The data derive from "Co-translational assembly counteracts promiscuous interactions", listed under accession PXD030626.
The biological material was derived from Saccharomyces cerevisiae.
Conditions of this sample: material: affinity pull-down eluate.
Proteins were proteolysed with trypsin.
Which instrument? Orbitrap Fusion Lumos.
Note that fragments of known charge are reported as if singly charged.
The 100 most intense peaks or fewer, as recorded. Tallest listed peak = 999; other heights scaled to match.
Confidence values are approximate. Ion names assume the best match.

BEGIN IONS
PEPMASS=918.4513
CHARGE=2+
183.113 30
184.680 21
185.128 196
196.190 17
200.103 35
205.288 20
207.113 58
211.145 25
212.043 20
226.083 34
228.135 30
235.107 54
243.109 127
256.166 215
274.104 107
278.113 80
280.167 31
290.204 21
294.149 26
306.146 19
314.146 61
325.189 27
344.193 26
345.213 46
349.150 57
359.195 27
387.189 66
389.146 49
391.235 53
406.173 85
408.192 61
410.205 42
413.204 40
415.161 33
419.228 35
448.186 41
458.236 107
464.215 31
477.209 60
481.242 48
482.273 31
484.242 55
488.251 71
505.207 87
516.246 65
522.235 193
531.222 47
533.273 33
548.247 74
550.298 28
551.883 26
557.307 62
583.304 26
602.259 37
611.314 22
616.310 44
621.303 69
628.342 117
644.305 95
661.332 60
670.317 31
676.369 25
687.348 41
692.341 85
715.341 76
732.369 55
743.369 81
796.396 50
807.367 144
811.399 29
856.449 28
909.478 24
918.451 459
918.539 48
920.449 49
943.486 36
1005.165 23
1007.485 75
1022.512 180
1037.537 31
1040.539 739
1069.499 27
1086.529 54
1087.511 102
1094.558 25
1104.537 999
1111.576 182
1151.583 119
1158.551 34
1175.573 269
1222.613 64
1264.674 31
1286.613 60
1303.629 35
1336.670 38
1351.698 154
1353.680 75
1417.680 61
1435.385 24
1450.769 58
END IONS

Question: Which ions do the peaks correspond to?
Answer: 185.13 b2, 200.10 internal QA, 207.11 internal AY-CO, 235.11 internal AY, 243.11 internal NQ, 256.17 b3, 278.11 internal YN, 294.15 y2, 306.15 internal AAY, 314.15 internal NQA, 344.19 y3-CH4SO, 349.15 internal AYN, 387.19 internal SIDA, 391.24 a4, 406.17 internal YNQ, 408.19 y3, 413.20 internal PSID, 419.23 b4, 458.24 y4-CH4SO, 477.21 internal AYNQ, 484.24 internal PSIDA, 505.21 y4-NH3, 516.25 b5-NH3, 522.24 y4, 533.27 b5, 557.31 y5-CH4SO, 621.30 y5, 628.34 y6-CH4SO, 644.31 b6-NH3, 661.33 b6, 692.34 y6, 715.34 b7-NH3, 732.37 b7, 743.37 y7-CH4SO, 807.37 y7, 856.45 y8-CH4SO, 918.45 precursor^2, 920.45 y8, 943.49 y9-CH4SO, 1007.49 y9, 1040.54 y10-CH4SO, 1086.53 y10-H2O, 1087.51 y10-NH3, 1104.54 y10, 1111.58 y11-CH4SO, 1158.55 y11-NH3, 1175.57 y11, 1286.61 y12-NH3, 1303.63 y12, 1353.68 y13-CH4SO, 1417.68 y13

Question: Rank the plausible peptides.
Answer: LAAYNQAPSIDAVNNM[+15.9949]K
Reliability: confident, 99%
Also possible: n/a

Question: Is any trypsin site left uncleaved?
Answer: It has none.

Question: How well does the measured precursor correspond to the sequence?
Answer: -0.2 ppm, based on a calculated m/z of 918.4515.

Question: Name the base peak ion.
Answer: The ion y10 accounts for m/z 1104.537: the last 10 residues (PSIDAVNNMK), charge 1+.

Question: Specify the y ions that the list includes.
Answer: y2, y3, y4, y5, y6, y7, y8, y9, y10, y11, y12 and y13.